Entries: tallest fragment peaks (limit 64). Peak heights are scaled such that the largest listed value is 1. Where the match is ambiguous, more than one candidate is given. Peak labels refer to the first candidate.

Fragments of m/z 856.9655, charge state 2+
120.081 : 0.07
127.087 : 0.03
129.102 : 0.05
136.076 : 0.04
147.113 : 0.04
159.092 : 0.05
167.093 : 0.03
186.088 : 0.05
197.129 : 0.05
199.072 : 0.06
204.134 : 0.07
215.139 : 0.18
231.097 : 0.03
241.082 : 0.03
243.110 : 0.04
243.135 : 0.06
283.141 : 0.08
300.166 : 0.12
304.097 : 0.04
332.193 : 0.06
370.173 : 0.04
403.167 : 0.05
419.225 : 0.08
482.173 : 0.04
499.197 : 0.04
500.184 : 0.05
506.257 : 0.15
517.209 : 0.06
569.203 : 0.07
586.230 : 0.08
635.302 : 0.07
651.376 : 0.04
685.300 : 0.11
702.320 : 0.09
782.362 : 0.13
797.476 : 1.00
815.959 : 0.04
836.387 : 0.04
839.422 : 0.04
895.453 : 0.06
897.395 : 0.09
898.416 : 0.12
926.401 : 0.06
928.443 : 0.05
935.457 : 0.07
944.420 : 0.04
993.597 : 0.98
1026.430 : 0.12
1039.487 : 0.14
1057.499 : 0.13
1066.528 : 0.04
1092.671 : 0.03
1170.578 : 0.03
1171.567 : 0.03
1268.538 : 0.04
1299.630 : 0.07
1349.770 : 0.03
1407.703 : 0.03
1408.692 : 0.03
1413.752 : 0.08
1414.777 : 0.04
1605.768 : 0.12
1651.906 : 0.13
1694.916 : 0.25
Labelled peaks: y1 (147.113), y7 (797.476), y9 (993.597), y10 (1092.671), y13 (1413.752), b2 (300.166), y1-H2O (129.102), y13-CH4SO (1349.770), b2-NH3 (283.141), b3-NH3 (370.173), b4-NH3 (517.209), b6-H2O (702.320), int(VP) (197.129), int(TL) (215.139), int(ET) (231.097), int(LE) (243.135)
Assignment: QK[+43.0058]SM[+15.9949]SVPVPPLETLK - 0.30; alternatively [+43.0058]-QKSM[+15.9949]SVPVPPLETLK - 0.05
Too few site-determining ions to place the modification firmly.

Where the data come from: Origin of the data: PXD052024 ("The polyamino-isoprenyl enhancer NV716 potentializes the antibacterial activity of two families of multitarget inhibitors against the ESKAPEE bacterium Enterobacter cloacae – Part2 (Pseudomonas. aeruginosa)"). Organism of origin: Pseudomonas aeruginosa BWHPSA046. Conditions of this sample: strain: PAO1; material: total cell lysate; extract: streptavidin enrichment of desthiobiotin-clicked proteins. Peptides were generated by digestion with trypsin. The spectra were recorded on Q Exactive Plus. These are deconvoluted peaks, so an ion of higher charge, the precursor included, can appear at its 1+ m/z.